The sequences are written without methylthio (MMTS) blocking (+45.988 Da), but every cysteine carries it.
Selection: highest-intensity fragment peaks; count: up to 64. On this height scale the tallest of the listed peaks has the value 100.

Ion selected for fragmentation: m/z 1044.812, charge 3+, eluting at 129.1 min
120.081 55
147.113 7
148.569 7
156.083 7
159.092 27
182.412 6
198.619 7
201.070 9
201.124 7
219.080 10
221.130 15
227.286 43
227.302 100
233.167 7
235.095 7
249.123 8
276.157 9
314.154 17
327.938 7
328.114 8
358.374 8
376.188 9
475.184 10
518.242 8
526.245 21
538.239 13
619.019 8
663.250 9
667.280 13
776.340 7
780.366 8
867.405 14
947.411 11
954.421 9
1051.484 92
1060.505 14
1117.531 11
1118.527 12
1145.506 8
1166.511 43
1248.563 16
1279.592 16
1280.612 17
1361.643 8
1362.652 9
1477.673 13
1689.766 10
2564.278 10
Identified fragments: 120.081 imm. F, 147.113 y1, 159.092 imm. W, 201.070 b2-H2O, 201.124 internal SL, 219.080 b2, 221.130 internal TF-CO, 249.123 internal TF, 276.157 y2, 314.154 b3-H2O, 376.188 internal FLD, 518.242 b4, 526.245 y9++, 538.239 y4, 663.250 internal PSSLEC, 667.280 y5, 780.366 y6, 867.405 y7, 947.411 b7, 954.421 y8, 1051.484 y9, 1060.505 b8, 1117.531 b9, 1118.527 b9 13C, 1166.511 y10, 1248.563 b10, 1279.592 y11, 1361.643 b11, 1362.652 b11 13C
Matches:
* MSLWYEHLGMLDETFLDPSSLECIEK (confidence 99%)
Formula: C139H210N30O44S4 | Monoisotopic mass: 3131.4000 Da | Share of listed intensity explained: 63% | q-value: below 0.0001 | Neutral mass: 3131.414 Da

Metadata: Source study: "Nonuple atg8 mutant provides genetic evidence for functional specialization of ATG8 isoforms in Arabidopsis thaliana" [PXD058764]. The sample originates from Arabidopsis thaliana. Conditions of this sample: strain: Col-0; material: seedlings, 7-day-old; extract: streptavidin pull-down of biotinylated proteins, on-bead trypsin digest. Protein cleavage by trypsin. Acquisition: HCD on Orbitrap Exploris 480.